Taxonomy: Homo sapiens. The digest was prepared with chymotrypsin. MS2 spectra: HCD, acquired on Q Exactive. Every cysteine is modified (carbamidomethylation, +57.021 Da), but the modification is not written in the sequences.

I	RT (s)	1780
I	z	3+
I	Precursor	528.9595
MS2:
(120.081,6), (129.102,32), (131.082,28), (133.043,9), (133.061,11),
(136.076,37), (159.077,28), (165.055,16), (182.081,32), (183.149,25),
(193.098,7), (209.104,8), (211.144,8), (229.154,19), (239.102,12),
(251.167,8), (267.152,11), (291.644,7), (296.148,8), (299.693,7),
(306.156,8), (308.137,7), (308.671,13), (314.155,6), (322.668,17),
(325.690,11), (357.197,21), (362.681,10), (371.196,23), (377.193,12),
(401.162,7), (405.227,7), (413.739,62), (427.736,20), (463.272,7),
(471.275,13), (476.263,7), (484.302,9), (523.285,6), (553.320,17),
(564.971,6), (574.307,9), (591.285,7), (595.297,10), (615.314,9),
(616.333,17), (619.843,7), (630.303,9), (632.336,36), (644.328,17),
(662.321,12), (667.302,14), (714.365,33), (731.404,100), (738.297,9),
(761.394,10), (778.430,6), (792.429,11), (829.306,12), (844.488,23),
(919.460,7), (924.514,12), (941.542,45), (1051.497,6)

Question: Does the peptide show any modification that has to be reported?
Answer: No modifications to list.

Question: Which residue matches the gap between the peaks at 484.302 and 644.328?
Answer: The peaks are 160.026 apart, matching cysteine (C) with carbamidomethylation with residue mass 160.031.

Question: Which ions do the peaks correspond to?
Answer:
mz,ion
133.061,y1+ +N
632.336,y5+
731.404,y6+ +V
844.488,y7+ +I
941.542,y8+ +P
471.275,y8++
615.314,y10++ +QC
484.302,b4+
644.328,b5+ +C
322.668,b5++
371.196,b6++ +P
427.736,b7++ +I
619.843,b10++ +VER
357.197,y6-H2O++
413.739,y7-H2O++
924.514,y8-NH3+
314.155,b5-NH3++
362.681,b6-NH3++
616.333,a5+
523.285,precursor-NH3+++
183.149,internal-PI-CO
211.144,internal-PI
133.043,immonium C(cam)

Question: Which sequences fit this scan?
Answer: RKAQCPIVERLTN
Confidence in the match: 99%

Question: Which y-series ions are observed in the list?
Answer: y1, y5, y6, y7, y8 and y10.

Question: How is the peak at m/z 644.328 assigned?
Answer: m/z 644.328 represents b5+, namely the first 5 residues (RKAQC), charge 1+.